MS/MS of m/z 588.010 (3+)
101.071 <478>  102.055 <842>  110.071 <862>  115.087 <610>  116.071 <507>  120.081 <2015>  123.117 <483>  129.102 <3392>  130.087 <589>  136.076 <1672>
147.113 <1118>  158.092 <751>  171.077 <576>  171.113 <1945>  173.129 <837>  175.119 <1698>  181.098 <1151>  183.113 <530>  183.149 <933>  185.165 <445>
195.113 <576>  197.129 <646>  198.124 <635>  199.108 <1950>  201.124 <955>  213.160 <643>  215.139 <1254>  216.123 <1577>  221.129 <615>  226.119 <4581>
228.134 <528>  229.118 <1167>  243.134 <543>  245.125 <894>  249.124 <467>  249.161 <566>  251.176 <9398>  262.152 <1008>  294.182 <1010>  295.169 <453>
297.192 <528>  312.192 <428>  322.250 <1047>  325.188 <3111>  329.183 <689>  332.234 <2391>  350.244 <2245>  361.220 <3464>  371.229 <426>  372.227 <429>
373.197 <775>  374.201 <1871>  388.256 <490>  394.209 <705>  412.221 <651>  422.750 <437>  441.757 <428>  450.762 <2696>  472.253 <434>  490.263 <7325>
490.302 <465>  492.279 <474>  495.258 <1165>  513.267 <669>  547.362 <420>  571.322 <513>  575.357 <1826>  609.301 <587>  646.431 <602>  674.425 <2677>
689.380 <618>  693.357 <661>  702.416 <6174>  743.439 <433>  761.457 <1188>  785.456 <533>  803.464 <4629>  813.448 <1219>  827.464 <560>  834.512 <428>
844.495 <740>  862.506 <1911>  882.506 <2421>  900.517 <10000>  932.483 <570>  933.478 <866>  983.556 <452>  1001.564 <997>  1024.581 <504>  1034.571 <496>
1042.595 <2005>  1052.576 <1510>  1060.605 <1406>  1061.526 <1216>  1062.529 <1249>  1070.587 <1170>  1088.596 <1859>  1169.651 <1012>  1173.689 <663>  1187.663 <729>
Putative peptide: SLKYPISLLLKEN(deam)SR
Estimated confidence: firm, 99%
Not ruled out: nothing close
Modified residues: deamidation on N13 | Formula: C80H136N20O24 | Calculated mass: 1761.0036 Da | Residues whose order the peaks leave open: S1-L2, K3-Y4, S7-L9, L10-N13
Peak identities: 102.055 is Imm-E, 136.076 is Imm-Y, 158.092 is y_1-NH3, 173.129 is a_2, 175.119 is y_1, 183.113 is b_2-H2O, 201.124 is b_2, 245.125 is y_2-NH3, 262.152 is y_2, 295.169 is b_5²⁺, 312.192 is b_3-NH3, 374.201 is y_6²⁺, 492.279 is b_4, 571.322 is b_5-H2O, 674.425 is a_6, 702.416 is b_6, 785.456 is b_14-H2O²⁺, 1042.595 is y_9-H2O, 1060.605 is y_9, 1173.689 is y_10

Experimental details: Sample species: Borreliella burgdorferi. Sample conditions: run type: fraction series; strain: B31-5A4; extract: total proteome, high pH reversed-phase fractionation; fraction: fraction 9.